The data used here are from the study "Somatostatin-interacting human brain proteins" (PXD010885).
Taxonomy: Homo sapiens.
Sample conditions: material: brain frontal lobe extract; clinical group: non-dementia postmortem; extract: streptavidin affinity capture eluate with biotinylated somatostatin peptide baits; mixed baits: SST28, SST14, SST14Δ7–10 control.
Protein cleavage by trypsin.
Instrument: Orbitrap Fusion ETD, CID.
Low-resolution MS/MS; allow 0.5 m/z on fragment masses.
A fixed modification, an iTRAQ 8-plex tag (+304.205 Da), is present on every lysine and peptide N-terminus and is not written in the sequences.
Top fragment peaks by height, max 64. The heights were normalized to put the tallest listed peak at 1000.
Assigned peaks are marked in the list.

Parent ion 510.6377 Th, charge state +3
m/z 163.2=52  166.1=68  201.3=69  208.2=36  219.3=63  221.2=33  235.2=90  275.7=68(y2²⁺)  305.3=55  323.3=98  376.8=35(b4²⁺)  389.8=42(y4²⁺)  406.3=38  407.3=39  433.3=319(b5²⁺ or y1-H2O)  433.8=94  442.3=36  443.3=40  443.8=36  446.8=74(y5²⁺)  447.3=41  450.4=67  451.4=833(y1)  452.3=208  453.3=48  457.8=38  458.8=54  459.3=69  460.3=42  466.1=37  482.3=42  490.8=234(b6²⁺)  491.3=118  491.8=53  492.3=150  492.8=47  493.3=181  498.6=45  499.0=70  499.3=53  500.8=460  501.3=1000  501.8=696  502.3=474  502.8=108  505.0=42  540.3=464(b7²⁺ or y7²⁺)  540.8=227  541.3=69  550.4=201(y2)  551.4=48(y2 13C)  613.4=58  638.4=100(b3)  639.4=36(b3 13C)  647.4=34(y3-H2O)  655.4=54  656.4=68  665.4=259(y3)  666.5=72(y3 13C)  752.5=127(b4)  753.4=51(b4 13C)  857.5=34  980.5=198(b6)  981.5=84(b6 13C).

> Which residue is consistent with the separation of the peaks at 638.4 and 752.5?
The match is asparagine (N): gap 114.1, residue mass 114.0.

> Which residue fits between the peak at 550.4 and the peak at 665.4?
The difference is 115.0, which corresponds to aspartate (D), residue mass 115.0.

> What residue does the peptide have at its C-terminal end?
Lysine, i.e. K.

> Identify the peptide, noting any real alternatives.
1. FSVNLDVK, 99%

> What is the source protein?
Alpha-crystallin B chain (CRYAB, P02511), residues 75 to 82.

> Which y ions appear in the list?
y1, y2, y3, y4 and y5.

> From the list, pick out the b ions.
b3, b4 and b6.